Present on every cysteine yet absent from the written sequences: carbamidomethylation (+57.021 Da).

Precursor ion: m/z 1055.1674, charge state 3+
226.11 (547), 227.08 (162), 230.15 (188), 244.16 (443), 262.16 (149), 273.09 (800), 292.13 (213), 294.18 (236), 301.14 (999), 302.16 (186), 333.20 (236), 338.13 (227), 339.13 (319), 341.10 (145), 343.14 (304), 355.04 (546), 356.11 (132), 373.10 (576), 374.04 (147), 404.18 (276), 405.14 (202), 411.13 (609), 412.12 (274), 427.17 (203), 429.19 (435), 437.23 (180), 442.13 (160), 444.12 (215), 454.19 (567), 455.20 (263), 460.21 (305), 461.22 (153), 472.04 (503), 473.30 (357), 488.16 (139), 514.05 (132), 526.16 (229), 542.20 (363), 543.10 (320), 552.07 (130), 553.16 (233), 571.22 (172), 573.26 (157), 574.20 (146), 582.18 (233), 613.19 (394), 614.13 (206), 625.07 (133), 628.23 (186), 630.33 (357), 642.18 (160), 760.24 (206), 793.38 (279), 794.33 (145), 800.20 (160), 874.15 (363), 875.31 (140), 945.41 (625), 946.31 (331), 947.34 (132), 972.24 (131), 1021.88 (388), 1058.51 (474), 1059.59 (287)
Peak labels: 273.09 a2, 294.18 y2, 301.14 b2, 411.13 b3-H2O, 429.19 b3, 473.30 b8(2+), 542.20 b4, 552.07 y4, 613.19 b5, 614.13 b5 isotope, 760.24 b6, 800.20 y6, 945.41 b8, 946.31 b8 isotope, 1058.51 b9, 1059.59 b9 isotope
Peptide candidates:
* HYQIAFNAIPQIDKFQDNGYTFEEM[+15.9949]K (confidence 99%)
Chemical formula: C144H207N35O44S
Theoretical neutral mass: 3162.4757 Da
Bonds covered: 10 of 25
Protein match: Aspartate-semialdehyde dehydrogenase (asd, Q04797)
Organism: Bacillus subtilis

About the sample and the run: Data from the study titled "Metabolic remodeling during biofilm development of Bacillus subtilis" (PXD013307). Taxon: Bacillus subtilis subsp. subtilis NCIB 3610 = ATCC 6051 = DSM 10. The sample: strain: NCIB 3610; material: pellicle biofilm cells; time: 32 h. The protein sample was treated with trypsin for digestion. Fragmented using HCD. Low-resolution MS/MS; allow 0.5 m/z on fragment masses.